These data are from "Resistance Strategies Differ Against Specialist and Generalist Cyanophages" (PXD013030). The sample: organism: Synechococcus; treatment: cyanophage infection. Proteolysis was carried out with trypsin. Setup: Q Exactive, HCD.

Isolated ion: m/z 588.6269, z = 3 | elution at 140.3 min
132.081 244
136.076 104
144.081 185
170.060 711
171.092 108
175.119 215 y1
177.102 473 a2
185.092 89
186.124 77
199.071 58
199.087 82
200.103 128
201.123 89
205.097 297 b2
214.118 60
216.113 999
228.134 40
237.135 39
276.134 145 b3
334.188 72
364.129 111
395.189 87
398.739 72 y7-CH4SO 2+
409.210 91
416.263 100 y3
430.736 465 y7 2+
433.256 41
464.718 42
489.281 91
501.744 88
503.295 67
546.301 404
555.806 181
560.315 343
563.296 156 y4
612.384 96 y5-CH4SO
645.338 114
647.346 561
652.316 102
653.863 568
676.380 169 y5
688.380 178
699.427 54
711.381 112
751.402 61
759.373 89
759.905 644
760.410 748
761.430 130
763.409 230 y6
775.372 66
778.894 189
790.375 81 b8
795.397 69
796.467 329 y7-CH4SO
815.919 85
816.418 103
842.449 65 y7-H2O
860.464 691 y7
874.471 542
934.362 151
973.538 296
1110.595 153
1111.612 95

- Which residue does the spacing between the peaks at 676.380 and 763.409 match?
  Here the gap is 87.029, a match for serine (S) with its residue mass of 87.032.

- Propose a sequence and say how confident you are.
  GFAQGTDLNPSLM[+15.9949]QIR (secure, 99%)